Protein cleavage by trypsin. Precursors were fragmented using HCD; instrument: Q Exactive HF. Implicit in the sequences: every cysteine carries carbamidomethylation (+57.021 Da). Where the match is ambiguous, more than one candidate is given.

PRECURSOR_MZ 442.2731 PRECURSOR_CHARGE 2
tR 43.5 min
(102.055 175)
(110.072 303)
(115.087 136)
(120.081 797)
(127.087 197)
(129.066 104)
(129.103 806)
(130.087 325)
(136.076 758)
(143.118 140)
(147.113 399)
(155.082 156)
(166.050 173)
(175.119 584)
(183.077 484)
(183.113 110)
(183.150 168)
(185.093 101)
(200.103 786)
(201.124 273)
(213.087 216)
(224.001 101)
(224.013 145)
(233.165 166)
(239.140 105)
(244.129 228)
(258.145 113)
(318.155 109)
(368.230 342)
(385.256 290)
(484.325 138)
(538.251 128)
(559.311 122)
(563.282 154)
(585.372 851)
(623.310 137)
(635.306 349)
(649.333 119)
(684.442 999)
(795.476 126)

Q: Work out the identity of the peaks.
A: {"175.119": "y1 +R", "385.256": "y3 +PI", "484.325": "y4 +V", "585.372": "y5 +T", "684.442": "y6 +V", "200.103": "b2 +AQ", "368.230": "y3-NH3", "795.476": "y7-NH3", "183.077": "b2-NH3"}

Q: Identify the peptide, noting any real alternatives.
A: AQVTVPIR
Probability: 0.99